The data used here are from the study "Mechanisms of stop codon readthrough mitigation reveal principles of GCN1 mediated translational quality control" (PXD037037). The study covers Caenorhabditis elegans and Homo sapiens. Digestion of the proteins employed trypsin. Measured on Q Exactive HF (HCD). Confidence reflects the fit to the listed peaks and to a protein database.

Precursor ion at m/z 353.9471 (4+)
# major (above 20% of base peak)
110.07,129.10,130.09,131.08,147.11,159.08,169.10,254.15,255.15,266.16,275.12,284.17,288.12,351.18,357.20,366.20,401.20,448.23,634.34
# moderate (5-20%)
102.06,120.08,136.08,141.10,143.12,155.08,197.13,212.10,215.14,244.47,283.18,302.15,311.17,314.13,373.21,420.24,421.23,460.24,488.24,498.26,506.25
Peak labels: 147.11 y1, 284.17 y2, 421.23 y3, 634.34 y6, 366.20 y7++, 244.47 y7+++, 159.08 b2, 288.12 b3, 401.20 b4, 498.26 b5, 129.10 y1-H2O, 130.09 y1-NH3, 266.16 y2-H2O, 131.08 a2, 373.21 a4, 141.10 internal PA-CO, 155.08 internal PG, 169.10 internal PA, 212.10 internal PGG, 275.12 internal HH, 311.17 internal PGGV, 351.18 internal GGVH, 448.23 internal PGGVH, 102.06 imm E, 110.07 imm H
Proposed peptide: SAELPALPGGVHHK
Reliability: 99%
Mods: none
Molecular formula: C63H101N19O18
Monoisotopic mass: 1411.7572 Da
Precursor mass error: +1.5 ppm
Source protein: NADH dehydrogenase [ubiquinone] 1 alpha subcomplex subunit 7 (ndua-7, O02267)
Residues: 66-79
Organism: Caenorhabditis elegans